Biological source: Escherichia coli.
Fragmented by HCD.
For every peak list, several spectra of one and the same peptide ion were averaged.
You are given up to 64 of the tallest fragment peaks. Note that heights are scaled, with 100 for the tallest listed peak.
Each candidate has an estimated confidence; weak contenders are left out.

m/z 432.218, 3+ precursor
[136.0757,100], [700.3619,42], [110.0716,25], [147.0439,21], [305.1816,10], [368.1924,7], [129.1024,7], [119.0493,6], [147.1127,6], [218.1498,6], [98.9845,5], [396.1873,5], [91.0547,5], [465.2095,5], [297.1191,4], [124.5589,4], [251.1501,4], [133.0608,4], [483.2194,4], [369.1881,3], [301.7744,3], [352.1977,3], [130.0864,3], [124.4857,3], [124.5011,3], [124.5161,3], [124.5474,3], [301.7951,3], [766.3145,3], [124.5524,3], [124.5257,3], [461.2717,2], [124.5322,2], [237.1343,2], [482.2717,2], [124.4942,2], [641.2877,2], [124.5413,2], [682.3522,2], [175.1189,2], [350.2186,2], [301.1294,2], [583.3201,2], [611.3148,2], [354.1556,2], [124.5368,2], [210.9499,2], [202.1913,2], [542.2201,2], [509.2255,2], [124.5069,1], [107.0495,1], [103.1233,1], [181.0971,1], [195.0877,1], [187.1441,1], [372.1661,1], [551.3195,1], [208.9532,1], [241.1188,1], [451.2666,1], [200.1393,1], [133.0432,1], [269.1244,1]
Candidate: VTHTSDATLHVN (90%)
PTMs: none
Formula: C54H87N17O20
Calculated mass: 1293.6313 Da
Order taken from the database: V1-D6, H10-V11
Marked peaks:
ion	m/z
immonium H	110.07
y1	133.06
y3	369.19
y4	482.27
y5	583.32
b6	641.29